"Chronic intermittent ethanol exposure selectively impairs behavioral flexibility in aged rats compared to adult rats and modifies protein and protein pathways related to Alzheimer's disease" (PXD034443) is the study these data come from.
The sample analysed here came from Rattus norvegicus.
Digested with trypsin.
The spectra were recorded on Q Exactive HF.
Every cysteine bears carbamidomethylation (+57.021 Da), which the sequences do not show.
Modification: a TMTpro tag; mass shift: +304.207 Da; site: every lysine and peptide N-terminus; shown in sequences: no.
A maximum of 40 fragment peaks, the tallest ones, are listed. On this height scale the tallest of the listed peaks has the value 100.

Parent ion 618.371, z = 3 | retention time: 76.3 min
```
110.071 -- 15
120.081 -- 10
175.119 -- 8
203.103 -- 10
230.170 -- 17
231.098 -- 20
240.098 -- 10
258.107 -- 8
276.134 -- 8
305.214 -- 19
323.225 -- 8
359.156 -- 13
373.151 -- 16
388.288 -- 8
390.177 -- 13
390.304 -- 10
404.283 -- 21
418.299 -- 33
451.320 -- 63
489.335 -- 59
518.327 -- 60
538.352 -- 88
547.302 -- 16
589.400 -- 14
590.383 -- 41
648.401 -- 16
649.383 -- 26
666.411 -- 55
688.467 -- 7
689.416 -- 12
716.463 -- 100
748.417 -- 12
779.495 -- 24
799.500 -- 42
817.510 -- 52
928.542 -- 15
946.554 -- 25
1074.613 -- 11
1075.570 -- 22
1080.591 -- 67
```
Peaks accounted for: 716.463 is b4, 538.352 is y2, 451.320 is y1, 518.327 is b2, 666.411 is y3, 817.510 is b5, 799.500 is b5-H2O, 649.383 is y3-NH3, 946.554 is b6, 779.495 is y4, 404.283 is b1, 231.098 is TE internal, 305.214 is cleaved tag, 648.401 is y3-H2O, 928.542 is b6-H2O, 589.400 is a3, 359.156 is TEQ internal, 1074.613 is b7, 240.098 is EQ-H2O internal, 203.103 is TE-CO internal, 258.107 is EQ internal, 688.467 is a4
Leading candidate: VNVVTEQLQSK [0.99]
Modified residues: only the fixed ones; Formula: C69[13C]14H143N17[15N]4O25; Monoisotopic mass: 1852.0915 Da; Bonds covered: 9 of 10; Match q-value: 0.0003; Residues whose order the peaks leave open: none